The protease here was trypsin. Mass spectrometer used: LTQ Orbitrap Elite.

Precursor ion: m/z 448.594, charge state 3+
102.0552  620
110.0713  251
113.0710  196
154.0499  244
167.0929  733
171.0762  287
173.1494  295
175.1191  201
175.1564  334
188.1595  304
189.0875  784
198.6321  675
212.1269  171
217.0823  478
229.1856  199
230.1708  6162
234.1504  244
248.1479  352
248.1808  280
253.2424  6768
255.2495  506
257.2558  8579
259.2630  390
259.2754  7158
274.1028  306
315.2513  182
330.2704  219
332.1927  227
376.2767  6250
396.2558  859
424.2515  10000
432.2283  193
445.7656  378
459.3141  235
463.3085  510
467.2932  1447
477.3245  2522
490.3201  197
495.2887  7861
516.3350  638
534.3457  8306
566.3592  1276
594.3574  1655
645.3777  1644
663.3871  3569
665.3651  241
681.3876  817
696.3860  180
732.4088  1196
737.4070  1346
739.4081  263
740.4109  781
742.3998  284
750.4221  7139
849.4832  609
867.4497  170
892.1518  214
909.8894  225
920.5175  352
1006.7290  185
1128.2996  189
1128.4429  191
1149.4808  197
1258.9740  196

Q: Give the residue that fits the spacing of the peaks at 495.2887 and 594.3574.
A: The step is 99.0687; valine (V) has residue mass 99.0684 and matches it.

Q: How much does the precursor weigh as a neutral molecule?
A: The value is 1342.760 Da, the product of (m/z − 1.00728) and 3.

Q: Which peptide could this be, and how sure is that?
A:
1. [TMT6plex]-H[Carbamidomethyl]AVSEGTK[TMT6plex] [90%]

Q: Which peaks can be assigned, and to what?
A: immonium E (102.0552), immonium H (110.0713), internal SE-CO (189.0875), internal SE (217.0823), tag ion (230.1708), b2++ (248.1479), internal SEG (274.1028), y1 (376.2767), a1 (396.2558), b1 (424.2515), y2-H2O (459.3141), a2 (467.2932), y2 (477.3245), b2 (495.2887), y3-H2O (516.3350), y3 (534.3457), a3 (566.3592), b3 (594.3574), y4-H2O (645.3777), y4 (663.3871), b4 (681.3876), y5-H2O (732.4088), y5 (750.4221), y6 (849.4832), b6 (867.4497), y7 (920.5175)